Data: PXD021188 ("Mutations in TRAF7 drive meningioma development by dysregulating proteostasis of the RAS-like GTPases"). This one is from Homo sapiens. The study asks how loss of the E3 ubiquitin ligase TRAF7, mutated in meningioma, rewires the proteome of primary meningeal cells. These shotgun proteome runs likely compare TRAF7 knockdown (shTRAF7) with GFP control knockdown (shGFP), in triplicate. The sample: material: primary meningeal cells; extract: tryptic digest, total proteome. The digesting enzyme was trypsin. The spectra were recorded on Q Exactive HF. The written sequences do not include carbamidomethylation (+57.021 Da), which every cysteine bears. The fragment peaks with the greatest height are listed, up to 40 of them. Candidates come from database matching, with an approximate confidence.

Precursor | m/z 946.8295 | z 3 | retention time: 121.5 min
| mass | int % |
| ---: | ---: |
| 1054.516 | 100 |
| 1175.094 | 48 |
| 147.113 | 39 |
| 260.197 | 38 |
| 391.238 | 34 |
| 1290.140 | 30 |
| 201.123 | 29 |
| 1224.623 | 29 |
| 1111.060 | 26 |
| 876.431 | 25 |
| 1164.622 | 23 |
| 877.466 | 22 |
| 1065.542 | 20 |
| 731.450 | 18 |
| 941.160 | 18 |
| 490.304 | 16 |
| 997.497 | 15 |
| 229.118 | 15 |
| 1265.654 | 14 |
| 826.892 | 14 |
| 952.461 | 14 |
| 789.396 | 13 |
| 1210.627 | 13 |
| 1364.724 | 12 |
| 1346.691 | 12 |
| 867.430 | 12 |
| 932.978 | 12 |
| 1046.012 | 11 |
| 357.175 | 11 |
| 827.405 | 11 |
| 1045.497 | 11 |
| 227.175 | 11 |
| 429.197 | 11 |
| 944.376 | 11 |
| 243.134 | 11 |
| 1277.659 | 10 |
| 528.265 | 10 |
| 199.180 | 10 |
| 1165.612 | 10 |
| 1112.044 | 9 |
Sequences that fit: {"EVADEVTRPRPSGEEVLQDIQVMLK": "fairly high, 90%"}
Elemental formula: C121H204N34O42S; Protein match: DNA replication licensing factor MCM5 (MCM5, P33992); Protein positions: 105-129; Protein's organism: Homo sapiens; Measured neutral mass: 2837.467 Da; Residues whose order the peaks leave open: E1-V2, A3-P9, R10-E15, Q18-D19
Fragment ions: [(1054.52, "b19++"), (1175.09, "b21++"), (147.11, "y1"), (260.20, "y2"), (391.24, "y3"), (1290.14, "b23++"), (201.12, "a2"), (1224.62, "b22++"), (1111.06, "b20++"), (876.43, "b16++"), (731.45, "y6"), (941.16, "prec-NH3+++"), (490.30, "y4"), (997.50, "b9"), (229.12, "b2"), (826.89, "b15++"), (1346.69, "b24++"), (867.43, "b16-H2O++"), (932.98, "b17++"), (1046.01, "b19-NH3++"), (357.18, "int. LQD")]